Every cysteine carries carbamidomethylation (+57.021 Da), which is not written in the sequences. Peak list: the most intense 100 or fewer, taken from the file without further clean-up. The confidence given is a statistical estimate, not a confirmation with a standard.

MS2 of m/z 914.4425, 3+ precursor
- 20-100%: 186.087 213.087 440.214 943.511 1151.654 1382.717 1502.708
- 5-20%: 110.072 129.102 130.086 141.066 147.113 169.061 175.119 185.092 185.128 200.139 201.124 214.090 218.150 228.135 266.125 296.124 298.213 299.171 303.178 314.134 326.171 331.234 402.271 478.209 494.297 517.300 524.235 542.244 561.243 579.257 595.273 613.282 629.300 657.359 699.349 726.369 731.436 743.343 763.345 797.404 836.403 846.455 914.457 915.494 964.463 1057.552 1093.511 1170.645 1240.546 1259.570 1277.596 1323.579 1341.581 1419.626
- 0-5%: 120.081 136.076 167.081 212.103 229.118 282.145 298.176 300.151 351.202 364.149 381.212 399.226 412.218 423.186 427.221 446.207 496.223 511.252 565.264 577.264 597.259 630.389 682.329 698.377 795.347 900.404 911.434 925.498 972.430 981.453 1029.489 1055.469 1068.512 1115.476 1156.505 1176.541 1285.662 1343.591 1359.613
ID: ANIM(+15.99)M(+15.99)AVHQETTPDLNPDTLDALAK
P(correct): 99%
Modified residues: oxidation on M4 and oxidation on M5 | Calculated mass: 2740.3048 Da | Precursor error: +0.3 ppm | Intensity explained: 65% | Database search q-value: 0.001 | Measured neutral mass: 2740.306 Da
Fragment annotation: 110.072 is imm. H, 129.102 is y1-H2O+, 130.086 is y1-NH3+, 147.113 is y1+, 169.061 is b2-NH3+, 185.092 is internal-PD-CO, 185.128 is internal-AL, 186.087 is b2+, 200.139 is y2-H2O+, 201.124 is y2-NH3+, 212.103 is internal-NP, 213.087 is internal-PD, 214.090 is internal-PD isotope, 218.150 is y2+, 228.135 is internal-NI, 229.118 is internal-DL, 266.125 is internal-HQ, 282.145 is b3-NH3+, 296.124 is internal-TPD-H2O, 299.171 is b3+, 314.134 is internal-TPD, 326.171 is internal-PDL, 331.234 is y3+, 402.271 is y4+, 427.221 is internal-TPDL, 440.214 is internal-PDLN, 446.207 is b4+, 517.300 is y5+, 542.244 is internal-PDTLD, 579.257 is b10++, 613.282 is internal-PDTLDA, 630.389 is y6+, 699.349 is b7-CH4SO+, 731.436 is y7+, 763.345 is b7+, 846.455 is y8+, 900.404 is b8+, 925.498 is y9-H2O+, 943.511 is y9+, 964.463 is b9-CH4SO+, 1057.552 is y10+, 1093.511 is b10-CH4SO+, 1170.645 is y11+, 1240.546 is b11-H2O+, 1285.662 is y12+, 1341.581 is b12-H2O+, 1359.613 is b12+, 1382.717 is y13+

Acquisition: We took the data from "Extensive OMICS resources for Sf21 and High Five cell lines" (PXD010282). The study's record names Spodoptera frugiperda and Trichoplusia ni. Recorded for this sample: strain: Sf21; material: cells; extract: tryptic peptides, high pH reversed-phase prefractionated; method: MaxQuant Andromeda peak list, HCD FTMS. The peptides result from digestion with trypsin. Fragment m/z values are singly charged equivalents where a charge could be assigned, and as recorded otherwise.